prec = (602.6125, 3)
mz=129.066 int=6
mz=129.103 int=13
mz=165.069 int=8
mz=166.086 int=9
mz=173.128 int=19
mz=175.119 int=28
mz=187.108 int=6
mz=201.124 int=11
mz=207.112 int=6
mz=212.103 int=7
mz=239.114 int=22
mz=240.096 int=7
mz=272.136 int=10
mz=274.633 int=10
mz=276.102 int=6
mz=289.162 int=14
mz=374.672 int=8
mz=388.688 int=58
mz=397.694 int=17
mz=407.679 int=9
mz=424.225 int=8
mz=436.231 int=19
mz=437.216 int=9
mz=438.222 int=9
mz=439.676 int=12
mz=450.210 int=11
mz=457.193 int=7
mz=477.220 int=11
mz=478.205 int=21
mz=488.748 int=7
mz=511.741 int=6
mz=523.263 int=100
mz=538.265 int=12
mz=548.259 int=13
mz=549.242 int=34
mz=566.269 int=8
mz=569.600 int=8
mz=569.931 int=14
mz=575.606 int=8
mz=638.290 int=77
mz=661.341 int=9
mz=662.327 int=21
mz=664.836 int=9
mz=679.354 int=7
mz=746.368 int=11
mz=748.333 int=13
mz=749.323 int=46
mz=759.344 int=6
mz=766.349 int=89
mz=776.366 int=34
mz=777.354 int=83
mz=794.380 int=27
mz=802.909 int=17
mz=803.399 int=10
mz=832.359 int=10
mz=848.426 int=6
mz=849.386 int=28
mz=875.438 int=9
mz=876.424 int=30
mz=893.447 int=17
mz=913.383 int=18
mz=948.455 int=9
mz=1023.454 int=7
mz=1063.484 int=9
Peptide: QQTHALDVM(ox)QDSFNR (almost certain)
PTMs: oxidation on M9
Molecular formula: C74H116N24O27S
Bond coverage: 10 of 14
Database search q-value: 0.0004
Observed mass: 1804.816 Da
Order not fixed by the main ion series: Q1-A5
Assignments:
m/z 175.119: y1
m/z 289.162: y2
m/z 436.231: y3
m/z 523.263: y4
m/z 638.290: y5
m/z 766.349: y6
m/z 913.383: y7
m/z 457.193: y7 2+
m/z 566.269: b5
m/z 679.354: b6
m/z 794.380: b7
m/z 397.694: b7 2+
m/z 893.447: b8
m/z 759.344: b13 2+
m/z 272.136: y2-NH3
m/z 748.333: y6-H2O
m/z 749.323: y6-NH3
m/z 374.672: y6-H2O 2+
m/z 849.386: y7-CH4SO
m/z 948.455: y8-CH4SO
m/z 1063.484: y9-CH4SO
m/z 239.114: b2-H2O
m/z 240.096: b2-NH3
m/z 477.220: b4-H2O
m/z 478.205: b4-NH3
m/z 548.259: b5-H2O
m/z 549.242: b5-NH3
m/z 274.633: b5-H2O 2+
m/z 661.341: b6-H2O
m/z 662.327: b6-NH3
m/z 776.366: b7-H2O
m/z 777.354: b7-NH3
m/z 388.688: b7-H2O 2+
m/z 875.438: b8-H2O
m/z 876.424: b8-NH3
m/z 438.222: b8-H2O 2+
m/z 1023.454: b9-NH3
m/z 511.741: b9-H2O 2+
m/z 276.102: int. M(ox)Q
m/z 437.216: int. HALD

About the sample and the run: Organism(s): Ursus arctos arctos. Experimental condition: material: blood plasma (EDTA); extract: 50K MWCO filter permeate. Proteolysis: trypsin. The instrument in this experiment was Q Exactive HF; ions were fragmented by HCD.